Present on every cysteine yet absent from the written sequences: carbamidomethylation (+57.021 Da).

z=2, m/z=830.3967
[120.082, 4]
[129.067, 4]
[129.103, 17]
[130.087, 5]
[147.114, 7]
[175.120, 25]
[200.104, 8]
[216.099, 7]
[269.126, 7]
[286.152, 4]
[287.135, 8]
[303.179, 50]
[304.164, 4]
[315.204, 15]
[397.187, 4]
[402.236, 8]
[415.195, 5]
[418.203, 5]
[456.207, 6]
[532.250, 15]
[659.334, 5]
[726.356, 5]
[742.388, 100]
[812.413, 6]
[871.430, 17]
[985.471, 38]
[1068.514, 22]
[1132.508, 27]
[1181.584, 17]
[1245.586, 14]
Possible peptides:
#1 AGASQLM[+15.9949]NEPLNDQR - very strong, 99%
Molecular formula: C66H110N22O26S
Monoisotopic mass: 1658.7682 Da
Mass error: +6.4 ppm
Intensity explained: 78%
Observed mass: 1658.779 Da
Residues the ladder does not order: A1-G2, P10-L11
Peak labels:
  175.120 y1 +R
  303.179 y2 +Q
  418.203 y3 +D
  532.250 y4 +N
  742.388 y6 +PL
  871.430 y7 +E
  985.471 y8 +N
  1132.508 y9 +M[+15.9949]
  1245.586 y10 +L
  129.067 b2 +AG
  200.104 b3 +A
  287.135 b4 +S
  415.195 b5 +Q
  286.152 y2-NH3
  1068.514 y9-CH4SO
  269.126 b4-H2O
  397.187 b5-H2O
  216.099 internal SQ

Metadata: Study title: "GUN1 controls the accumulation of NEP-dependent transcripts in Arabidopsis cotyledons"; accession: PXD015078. The biological material was derived from Arabidopsis thaliana. Conditions of this sample: strain: Col-0; genotype: wild type; material: seedlings (cotyledons); treatment: lincomycin; time: 6 days after sowing; extract: soluble protein fraction. Enzyme used for proteolysis: trypsin. Note that the instrument was Q Exactive.